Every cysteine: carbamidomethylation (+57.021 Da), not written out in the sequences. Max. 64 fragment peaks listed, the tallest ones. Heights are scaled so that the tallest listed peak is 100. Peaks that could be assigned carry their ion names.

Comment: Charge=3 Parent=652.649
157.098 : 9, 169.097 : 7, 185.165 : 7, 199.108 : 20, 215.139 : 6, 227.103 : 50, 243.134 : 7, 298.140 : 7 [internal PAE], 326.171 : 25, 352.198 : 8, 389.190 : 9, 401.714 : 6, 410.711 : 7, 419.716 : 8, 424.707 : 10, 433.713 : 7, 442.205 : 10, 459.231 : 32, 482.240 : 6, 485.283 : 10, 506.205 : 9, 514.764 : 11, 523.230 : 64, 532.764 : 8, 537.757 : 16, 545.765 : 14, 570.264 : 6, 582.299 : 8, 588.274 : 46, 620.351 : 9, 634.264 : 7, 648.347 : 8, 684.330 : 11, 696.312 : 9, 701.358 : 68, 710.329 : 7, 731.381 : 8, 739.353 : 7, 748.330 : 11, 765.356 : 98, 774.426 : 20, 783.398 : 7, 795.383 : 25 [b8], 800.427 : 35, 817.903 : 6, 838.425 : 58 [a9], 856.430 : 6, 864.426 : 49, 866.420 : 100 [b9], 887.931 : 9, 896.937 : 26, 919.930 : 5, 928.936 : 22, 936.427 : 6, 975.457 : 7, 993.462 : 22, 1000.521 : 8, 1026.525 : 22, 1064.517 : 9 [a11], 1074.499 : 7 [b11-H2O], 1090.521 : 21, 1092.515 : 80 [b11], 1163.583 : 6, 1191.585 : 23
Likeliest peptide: SLPEPSSPAEPSPPADPSPP [0.60]

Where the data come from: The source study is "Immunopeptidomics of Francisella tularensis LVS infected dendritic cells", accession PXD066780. The spectra come from peptides that were not subjected to protease digestion. The mass spectrometer used for acquisition was Q Exactive.